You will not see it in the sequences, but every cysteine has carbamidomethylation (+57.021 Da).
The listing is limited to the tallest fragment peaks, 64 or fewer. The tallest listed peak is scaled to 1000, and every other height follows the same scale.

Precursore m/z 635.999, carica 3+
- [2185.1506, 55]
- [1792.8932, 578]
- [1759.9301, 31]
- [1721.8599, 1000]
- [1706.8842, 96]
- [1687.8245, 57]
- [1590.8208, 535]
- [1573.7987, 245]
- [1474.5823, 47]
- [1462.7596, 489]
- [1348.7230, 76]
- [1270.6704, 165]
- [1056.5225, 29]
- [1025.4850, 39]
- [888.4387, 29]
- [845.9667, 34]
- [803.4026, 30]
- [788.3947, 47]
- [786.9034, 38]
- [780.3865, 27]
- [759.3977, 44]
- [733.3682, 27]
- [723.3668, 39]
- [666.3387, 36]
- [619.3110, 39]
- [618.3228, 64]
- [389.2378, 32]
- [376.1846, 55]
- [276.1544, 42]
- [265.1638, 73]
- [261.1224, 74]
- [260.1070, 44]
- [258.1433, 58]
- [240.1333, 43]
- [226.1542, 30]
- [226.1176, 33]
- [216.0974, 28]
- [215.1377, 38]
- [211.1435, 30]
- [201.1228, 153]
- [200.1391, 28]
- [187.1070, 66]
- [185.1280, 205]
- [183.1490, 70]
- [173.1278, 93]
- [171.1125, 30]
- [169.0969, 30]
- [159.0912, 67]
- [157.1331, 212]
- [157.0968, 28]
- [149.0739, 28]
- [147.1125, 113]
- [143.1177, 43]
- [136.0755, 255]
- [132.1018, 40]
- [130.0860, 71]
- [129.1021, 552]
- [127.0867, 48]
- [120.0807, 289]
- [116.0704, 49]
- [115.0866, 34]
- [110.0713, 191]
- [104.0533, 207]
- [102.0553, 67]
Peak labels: {"1721.8599": "y14", "1792.8932": "y15", "129.1021": "y1-H2O", "1590.8208": "y13", "1462.7596": "y12", "136.0755": "Y immonium", "1573.7987": "y13-NH3", "157.1331": "a2", "104.0533": "M immonium", "185.1280": "b2", "147.1125": "y1", "1348.7230": "y11", "130.0860": "y1-NH3", "102.0553": "E immonium", "618.3228": "y10++", "258.1433": "y2-H2O", "260.1070": "int MQ", "276.1544": "y2", "723.3668": "y12-NH3++", "786.9034": "y13-H2O++", "666.3387": "y5", "389.2378": "y3", "1056.5225": "b9", "888.4387": "y15-NH3++"}
Proposed peptide: LAMQNLNDRLANYLEK
Certainty: confident, 99%
PTMs: none | Formula: C82H136N24O26S | Calculated monoisotopic mass: 1904.9778 Da | Matched intensity: 67% | Backbone bonds with an ion: 11 of 15 | Taxon: Mus musculus | Measured neutral mass: 1904.975 Da

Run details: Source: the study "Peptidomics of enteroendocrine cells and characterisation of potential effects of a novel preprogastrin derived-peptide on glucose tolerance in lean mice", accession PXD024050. Taxonomy: Mus musculus. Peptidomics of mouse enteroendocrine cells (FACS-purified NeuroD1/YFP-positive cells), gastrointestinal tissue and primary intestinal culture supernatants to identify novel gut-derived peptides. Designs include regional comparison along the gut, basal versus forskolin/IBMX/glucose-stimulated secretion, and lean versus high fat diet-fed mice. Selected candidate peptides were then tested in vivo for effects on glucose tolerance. The digest was prepared with trypsin. The instrument used was Q Exactive.